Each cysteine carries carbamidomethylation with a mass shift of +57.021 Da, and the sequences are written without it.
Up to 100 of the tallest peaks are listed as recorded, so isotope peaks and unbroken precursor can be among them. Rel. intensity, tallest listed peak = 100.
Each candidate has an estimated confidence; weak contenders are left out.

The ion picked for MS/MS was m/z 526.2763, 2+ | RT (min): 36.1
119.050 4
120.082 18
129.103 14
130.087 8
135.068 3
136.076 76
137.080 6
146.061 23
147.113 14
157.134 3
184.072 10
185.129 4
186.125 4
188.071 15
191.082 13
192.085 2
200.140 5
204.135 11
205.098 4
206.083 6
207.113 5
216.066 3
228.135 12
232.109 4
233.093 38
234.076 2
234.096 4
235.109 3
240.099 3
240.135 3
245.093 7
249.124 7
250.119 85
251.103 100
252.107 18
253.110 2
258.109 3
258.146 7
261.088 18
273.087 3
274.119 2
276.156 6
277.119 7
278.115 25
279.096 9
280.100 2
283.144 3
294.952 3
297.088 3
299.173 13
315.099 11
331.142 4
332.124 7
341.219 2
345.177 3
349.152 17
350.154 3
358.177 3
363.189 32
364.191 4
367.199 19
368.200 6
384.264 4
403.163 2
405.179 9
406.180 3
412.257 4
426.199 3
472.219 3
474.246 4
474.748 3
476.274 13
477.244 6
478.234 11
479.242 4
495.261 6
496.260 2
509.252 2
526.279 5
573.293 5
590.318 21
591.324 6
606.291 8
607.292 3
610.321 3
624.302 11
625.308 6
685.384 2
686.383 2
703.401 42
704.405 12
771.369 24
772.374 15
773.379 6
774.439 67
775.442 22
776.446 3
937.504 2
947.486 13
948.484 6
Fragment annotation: 129.103 = y1-H2O | 130.087 = y1-NH3 | 136.076 = imm Y | 137.080 = imm Y isotope | 147.113 = y1 | 157.134 = AL-CO internal | 185.129 = AL internal | 200.140 = LN-CO internal | 207.113 = YA-CO internal | 228.135 = LN internal | 235.109 = YA internal | 250.119 = a2 | 258.146 = y2-H2O | 261.088 = b2-NH3 | 276.156 = y2 | 278.115 = b2 | 299.173 = ALN internal | 331.142 = b3-H2O | 332.124 = b3-NH3 | 341.219 = LNI internal | 345.177 = y3-H2O | 349.152 = b3 | 350.154 = b3 isotope | 363.189 = y3 | 364.191 = y3 isotope | 412.257 = ALNI internal | 476.274 = y4 | 526.279 = p^2 | 573.293 = y5-NH3 | 590.318 = y5 | 591.324 = y5 isotope | 703.401 = y6 | 704.405 = y6 isotope | 774.439 = y7 | 775.442 = y7 isotope | 776.446 = y7 2nd isotope | 937.504 = y8
Proposed peptide: NYALNISEK
Confidence in the match: 99%
Mods: none; Chemical formula: C46H74N12O16; Error: +3.3 ppm; Share of listed intensity explained: 52%; Backbone bonds with an ion: 8 of 8; Source protein: Transmembrane channel-like protein 7 (TMC7, Q7Z402); Stretches of unproven order: none

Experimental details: Sample: Homo sapiens. Proteins were proteolysed with trypsin. Fragment ions were generated by HCD.